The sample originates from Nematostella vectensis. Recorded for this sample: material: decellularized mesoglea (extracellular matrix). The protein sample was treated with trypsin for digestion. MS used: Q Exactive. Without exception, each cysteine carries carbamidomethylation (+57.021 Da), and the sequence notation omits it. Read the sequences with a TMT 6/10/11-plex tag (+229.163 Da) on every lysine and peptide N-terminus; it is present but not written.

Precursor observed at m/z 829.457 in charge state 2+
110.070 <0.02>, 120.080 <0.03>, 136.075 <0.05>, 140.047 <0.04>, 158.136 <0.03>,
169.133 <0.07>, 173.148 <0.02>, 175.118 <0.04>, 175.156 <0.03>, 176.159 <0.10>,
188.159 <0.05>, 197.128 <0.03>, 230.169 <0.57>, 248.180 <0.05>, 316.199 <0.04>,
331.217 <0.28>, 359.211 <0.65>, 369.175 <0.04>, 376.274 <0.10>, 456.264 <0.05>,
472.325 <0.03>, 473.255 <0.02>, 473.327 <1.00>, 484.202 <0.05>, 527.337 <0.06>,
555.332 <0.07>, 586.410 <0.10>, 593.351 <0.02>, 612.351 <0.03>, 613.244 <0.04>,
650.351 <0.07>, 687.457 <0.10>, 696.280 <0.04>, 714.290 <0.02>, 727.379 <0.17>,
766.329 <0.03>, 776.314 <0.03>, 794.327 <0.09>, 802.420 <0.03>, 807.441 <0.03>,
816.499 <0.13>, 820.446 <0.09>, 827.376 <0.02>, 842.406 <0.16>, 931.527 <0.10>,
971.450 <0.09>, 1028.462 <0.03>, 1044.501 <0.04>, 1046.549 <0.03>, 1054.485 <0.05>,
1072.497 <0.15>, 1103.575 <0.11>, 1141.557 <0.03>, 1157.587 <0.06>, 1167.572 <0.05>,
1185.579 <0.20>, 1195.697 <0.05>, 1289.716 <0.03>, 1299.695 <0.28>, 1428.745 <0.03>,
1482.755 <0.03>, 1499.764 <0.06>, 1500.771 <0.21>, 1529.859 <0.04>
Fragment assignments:
376.274	y1 +K
473.327	y2 +P
586.410	y3 +L
687.457	y4 +T
816.499	y5 +E
931.527	y6 +D
1046.549	y7 +D
1103.575	y8 +G
1299.695	y10 +PV
650.351	y10++
359.211	b1 +E
456.264	b2 +P
555.332	b3 +V
612.351	b4 +G
727.379	b5 +D
842.406	b6 +D
971.450	b7 +E
1072.497	b8 +T
1185.579	b9 +L
1054.485	b8-H2O
1167.572	b9-H2O
331.217	a1
527.337	a3
1044.501	a8
1157.587	a9
820.446	precursor-H2O++
169.133	internal-PV-CO
197.128	internal-PV
369.175	internal-PVGD
484.202	internal-PVGDD
613.244	internal-PVGDDE
230.169	whole tag
ID: EPVGDDETLPK [firm]
Elemental formula: C67[13C]8H122N14[15N]2O25
Monoisotopic mass: 1656.8976 Da
Explained intensity: 78%
Bond coverage: 10 of 10
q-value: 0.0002
Protein: serine--tRNA ligase (NEMVEDRAFT_v1g239510, A7RN37)
Protein positions: 72-82
Protein's organism: Nematostella vectensis
Neutral mass: 1656.899 Da
Order taken from the database: none